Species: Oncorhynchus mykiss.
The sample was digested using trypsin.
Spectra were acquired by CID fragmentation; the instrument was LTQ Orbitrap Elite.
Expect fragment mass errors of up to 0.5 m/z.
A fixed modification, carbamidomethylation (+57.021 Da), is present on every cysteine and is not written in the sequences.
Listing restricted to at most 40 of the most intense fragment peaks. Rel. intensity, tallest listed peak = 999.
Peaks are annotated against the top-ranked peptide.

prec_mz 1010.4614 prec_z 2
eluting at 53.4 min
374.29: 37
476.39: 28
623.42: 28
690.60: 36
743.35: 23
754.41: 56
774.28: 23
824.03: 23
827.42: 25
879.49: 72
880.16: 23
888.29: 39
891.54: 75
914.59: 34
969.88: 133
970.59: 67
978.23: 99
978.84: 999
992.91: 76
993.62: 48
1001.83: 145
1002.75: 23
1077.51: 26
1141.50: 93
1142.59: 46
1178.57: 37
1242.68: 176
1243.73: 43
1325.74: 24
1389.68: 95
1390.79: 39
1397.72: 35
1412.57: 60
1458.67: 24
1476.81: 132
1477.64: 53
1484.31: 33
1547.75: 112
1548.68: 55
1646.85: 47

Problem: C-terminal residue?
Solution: R (arginine).

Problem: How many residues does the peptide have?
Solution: A total of 17 residues.

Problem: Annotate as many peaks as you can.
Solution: 374.29 -> b_3, 476.39 -> y_4, 623.42 -> y_5, 754.41 -> y_6, 824.03 -> y_14^2+, 879.49 -> b_8, 891.54 -> y_7, 1001.83 -> parent-18^2+, 1141.50 -> y_9, 1142.59 -> y_9 iso1, 1242.68 -> y_10, 1243.73 -> y_10 iso1, 1389.68 -> y_11, 1390.79 -> y_11 iso1, 1397.72 -> b_12, 1458.67 -> y_12-18, 1476.81 -> y_12, 1477.64 -> y_12 iso1, 1547.75 -> y_13, 1548.68 -> y_13 iso1, 1646.85 -> y_14

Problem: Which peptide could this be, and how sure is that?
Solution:
#1 NMQVASFTYSHMM[+15.9949]SLTR, probability 95%

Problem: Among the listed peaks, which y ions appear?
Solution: y4, y5, y6, y7, y9, y10, y11, y12, y13 and y14.